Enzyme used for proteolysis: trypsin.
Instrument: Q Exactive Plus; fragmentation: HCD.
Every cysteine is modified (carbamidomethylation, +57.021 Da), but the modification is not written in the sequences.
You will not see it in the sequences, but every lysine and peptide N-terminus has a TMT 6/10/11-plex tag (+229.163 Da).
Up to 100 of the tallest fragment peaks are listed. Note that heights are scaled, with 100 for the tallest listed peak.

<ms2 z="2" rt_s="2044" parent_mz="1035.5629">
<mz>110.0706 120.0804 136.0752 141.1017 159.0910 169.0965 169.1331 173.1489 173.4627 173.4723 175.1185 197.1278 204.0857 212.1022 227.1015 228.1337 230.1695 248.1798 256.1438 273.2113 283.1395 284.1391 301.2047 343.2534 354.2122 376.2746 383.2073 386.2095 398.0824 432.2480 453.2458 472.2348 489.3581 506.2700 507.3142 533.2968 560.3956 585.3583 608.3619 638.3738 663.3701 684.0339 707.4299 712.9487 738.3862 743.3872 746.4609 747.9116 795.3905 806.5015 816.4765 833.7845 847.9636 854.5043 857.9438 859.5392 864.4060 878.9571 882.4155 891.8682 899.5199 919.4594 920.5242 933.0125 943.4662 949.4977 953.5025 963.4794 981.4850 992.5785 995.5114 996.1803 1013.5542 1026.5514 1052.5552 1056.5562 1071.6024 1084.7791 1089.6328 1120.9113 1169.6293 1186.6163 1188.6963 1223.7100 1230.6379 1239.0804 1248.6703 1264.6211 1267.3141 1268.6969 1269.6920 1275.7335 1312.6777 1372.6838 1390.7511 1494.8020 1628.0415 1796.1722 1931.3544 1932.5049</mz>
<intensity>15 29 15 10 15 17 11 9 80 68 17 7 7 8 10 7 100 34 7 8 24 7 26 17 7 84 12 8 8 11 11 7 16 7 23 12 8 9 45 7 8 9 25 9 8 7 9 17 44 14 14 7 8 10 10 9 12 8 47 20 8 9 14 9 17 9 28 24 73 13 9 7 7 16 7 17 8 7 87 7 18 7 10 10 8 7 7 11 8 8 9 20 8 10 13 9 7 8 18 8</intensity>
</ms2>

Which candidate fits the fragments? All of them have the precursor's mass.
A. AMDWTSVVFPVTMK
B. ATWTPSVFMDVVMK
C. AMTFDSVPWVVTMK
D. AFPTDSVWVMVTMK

Candidate C. Matched b and y ions: 6 for A, 3 for B, 18 for C and 5 for D.

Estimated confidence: almost certain, 99%
Ion assignments: 230.1695 (cleaved tag) | 1089.6328 (y7) | 376.2746 (y1) | 981.4850 (b7) | 882.4155 (b6) | 608.3619 (y3) | 795.3905 (b5) | 120.0804 (immonium F) | 301.2047 (b1) | 707.4299 (y4) | 963.4794 (b7-H2O) | 507.3142 (y2) | 1275.7335 (y9) | 1026.5514 (precursor-H2O(2+)) | 159.0910 (immonium W) | 806.5015 (y5) | 1390.7511 (y10) | 992.5785 (y6) | 864.4060 (b6-H2O) | 533.2968 (b3) | 383.2073 (int. VPW) | 432.2480 (b2) | 1264.6211 (b9) | 1188.6963 (y8) | 1071.6024 (y7-H2O) | 273.2113 (a1) | 638.3738 (y9(2+))